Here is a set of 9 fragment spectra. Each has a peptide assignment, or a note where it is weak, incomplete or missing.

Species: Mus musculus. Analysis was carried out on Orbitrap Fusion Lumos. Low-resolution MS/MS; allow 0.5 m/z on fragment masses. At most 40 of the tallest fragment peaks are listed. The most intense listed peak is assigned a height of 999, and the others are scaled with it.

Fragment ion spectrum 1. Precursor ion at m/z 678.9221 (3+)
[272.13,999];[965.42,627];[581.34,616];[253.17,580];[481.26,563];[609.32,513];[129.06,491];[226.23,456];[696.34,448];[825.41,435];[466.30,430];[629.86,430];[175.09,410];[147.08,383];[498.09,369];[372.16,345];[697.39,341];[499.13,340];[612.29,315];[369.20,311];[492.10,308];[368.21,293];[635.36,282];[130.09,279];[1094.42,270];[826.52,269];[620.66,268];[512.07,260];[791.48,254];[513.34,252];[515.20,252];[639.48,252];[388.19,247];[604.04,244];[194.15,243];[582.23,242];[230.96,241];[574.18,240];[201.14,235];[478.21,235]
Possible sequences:
  HDDLQTDES(ph)SMDDGHPR (confidence 65%)
  HDDLQTDESS(ph)MDDGHPR (confidence 30%)
The site of the modification is ambiguous.
Fragment matches for the leading candidate:
| m/z | ion |
|---|---|
| 175.09 | y1 |
| 253.17 | b2 |
| 272.13 | y2 |
| 368.21 | b3 |
| 466.30 | y4 |
| 481.26 | b4 |
| 512.07 | b9-H3PO4^2+ |
| 581.34 | y5 |
| 582.23 | y5 isotope |
| 609.32 | b5 |
| 696.34 | y6 |
| 825.41 | b7 |
| 826.52 | b7 isotope |

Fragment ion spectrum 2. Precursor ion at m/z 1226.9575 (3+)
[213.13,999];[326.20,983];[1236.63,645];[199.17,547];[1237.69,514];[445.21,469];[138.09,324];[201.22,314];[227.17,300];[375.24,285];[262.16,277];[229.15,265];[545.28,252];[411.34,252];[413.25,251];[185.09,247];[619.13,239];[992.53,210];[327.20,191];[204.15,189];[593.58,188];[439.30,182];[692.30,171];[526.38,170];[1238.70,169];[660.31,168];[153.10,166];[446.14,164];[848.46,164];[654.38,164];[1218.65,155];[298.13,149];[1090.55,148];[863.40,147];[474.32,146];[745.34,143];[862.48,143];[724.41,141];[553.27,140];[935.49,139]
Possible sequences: no reliable match

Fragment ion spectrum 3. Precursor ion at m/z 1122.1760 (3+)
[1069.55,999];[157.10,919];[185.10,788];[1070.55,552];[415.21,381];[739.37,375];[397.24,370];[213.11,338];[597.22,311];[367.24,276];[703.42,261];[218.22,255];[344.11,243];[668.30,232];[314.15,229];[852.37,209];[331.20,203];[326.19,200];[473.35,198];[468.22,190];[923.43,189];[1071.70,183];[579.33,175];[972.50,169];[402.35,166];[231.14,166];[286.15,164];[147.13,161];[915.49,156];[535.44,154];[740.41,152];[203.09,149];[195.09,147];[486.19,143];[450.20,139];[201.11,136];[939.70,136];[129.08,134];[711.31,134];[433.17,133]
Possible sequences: none found

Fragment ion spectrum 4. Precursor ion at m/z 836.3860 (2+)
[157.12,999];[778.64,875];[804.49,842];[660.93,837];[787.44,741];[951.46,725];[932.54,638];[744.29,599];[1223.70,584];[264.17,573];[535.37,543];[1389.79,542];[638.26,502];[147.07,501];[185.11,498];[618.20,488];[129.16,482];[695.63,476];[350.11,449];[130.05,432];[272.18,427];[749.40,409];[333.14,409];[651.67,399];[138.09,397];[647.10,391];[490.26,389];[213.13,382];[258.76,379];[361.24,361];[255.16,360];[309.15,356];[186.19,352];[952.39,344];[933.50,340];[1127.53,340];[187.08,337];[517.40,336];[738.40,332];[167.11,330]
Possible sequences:
  SPPS(ph)PGHQSVQAFPR (confidence 95%)
Fragment matches:
| m/z | ion |
|---|---|
| 157.12 | a2 |
| 167.11 | b2-H2O |
| 185.11 | b2 |
| 264.17 | b3-H2O |
| 272.18 | y2 |
| 490.26 | y4 |
| 535.37 | y9^2+ |
| 749.40 | b14^2+ |
| 787.44 | parent-H3PO4^2+ |
| 804.49 | y7 |
| 932.54 | y8 |
| 933.50 | y8 isotope |
| 1223.70 | y11 |
| 1389.79 | y13-H3PO4 |

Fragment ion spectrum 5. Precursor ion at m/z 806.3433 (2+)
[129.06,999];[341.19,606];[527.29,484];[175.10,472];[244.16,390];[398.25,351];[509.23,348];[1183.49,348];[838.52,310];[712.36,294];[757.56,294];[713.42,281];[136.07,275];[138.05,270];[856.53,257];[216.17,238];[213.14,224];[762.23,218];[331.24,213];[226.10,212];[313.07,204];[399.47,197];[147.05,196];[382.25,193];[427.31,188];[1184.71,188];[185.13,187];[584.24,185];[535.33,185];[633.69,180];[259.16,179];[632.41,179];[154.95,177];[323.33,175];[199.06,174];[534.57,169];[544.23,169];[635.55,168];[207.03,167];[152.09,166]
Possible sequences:
  DSKS(ph)EETLDEGPPK (confidence 80%)
  DS(ph)KSEETLDEGPPK (confidence 10%)
  DSKSEET(ph)LDEGPPK (confidence 5%)
The site of the modification is ambiguous.
Fragment matches for the leading candidate:
| m/z | ion |
|---|---|
| 129.06 | y1-H2O |
| 147.05 | y1 |
| 175.10 | a2 |
| 185.13 | b2-H2O |
| 226.10 | y2-H2O |
| 244.16 | y2 |
| 313.07 | b3-H2O |
| 331.24 | b3 |
| 341.19 | y3 |
| 398.25 | y4 |
| 509.23 | y5-H2O |
| 527.29 | y5 |
| 632.41 | y11-H2O^2+ |
| 757.56 | parent-H3PO4^2+ |
| 856.53 | y8 |
| 1183.49 | y11-H3PO4 |

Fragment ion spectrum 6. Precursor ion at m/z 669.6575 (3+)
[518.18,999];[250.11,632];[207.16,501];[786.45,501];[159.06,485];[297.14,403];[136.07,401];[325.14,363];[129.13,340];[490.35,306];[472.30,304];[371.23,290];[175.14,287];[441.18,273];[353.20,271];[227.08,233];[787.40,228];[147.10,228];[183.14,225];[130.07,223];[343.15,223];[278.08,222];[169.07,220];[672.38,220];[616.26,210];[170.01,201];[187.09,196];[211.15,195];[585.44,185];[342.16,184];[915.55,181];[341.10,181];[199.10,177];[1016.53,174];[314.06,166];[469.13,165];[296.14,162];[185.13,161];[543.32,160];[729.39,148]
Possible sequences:
  NYPLPS(ph)PAATEGGSLTPVR (confidence 95%)
Fragment matches:
| m/z | ion |
|---|---|
| 136.07 | immonium Y |
| 175.14 | y1 |
| 250.11 | a2 |
| 278.08 | b2 |
| 353.20 | y3-H2O |
| 371.23 | y3 |
| 472.30 | y4 |
| 585.44 | y5 |
| 672.38 | y6 |
| 729.39 | y7 |
| 786.45 | y8 |
| 787.40 | y8 isotope |
| 915.55 | y9 |
| 1016.53 | y10 |

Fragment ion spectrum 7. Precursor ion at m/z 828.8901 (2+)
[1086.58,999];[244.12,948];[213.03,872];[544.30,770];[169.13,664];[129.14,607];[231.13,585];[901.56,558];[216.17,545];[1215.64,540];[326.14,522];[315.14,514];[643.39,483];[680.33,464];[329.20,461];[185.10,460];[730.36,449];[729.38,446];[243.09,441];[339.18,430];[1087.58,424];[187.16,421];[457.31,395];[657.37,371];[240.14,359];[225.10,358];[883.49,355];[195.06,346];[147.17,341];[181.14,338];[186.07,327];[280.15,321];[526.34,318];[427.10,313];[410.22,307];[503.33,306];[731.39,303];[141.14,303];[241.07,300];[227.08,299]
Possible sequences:
  ETLEGQEEVSKLS(ph)K (confidence 95%)
Fragment matches:
| m/z | ion |
|---|---|
| 129.14 | y1-H2O |
| 147.17 | y1 |
| 213.03 | b2-H2O |
| 216.17 | y2-H3PO4 |
| 231.13 | b2 |
| 326.14 | b3-H2O |
| 329.20 | y3-H3PO4 |
| 427.10 | y3 |
| 457.31 | y4-H3PO4 |
| 544.30 | y5-H3PO4 |
| 643.39 | y6-H3PO4 |
| 657.37 | y11^2+ |
| 901.56 | y8-H3PO4 |
| 1086.58 | y10-H3PO4 |
| 1087.58 | y10-H3PO4 isotope |
| 1215.64 | y11-H3PO4 |

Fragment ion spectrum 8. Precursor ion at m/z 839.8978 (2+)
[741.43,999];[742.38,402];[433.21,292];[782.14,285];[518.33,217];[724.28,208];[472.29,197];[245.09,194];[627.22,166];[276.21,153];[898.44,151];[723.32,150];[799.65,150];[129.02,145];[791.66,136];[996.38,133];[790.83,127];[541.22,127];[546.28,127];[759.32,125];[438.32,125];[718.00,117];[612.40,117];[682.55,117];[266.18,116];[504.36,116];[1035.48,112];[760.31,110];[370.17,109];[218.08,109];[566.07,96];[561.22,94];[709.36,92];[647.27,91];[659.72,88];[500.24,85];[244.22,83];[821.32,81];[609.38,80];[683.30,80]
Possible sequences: unidentified

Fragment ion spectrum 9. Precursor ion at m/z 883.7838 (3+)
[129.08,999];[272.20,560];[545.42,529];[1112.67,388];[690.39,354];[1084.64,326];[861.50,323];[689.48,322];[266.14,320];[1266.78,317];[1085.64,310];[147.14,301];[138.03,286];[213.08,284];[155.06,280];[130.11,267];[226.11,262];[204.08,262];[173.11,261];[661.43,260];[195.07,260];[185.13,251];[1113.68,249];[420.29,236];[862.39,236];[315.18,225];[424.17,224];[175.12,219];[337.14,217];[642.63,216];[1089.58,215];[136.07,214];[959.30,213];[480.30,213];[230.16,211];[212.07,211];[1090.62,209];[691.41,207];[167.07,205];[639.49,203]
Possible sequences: none found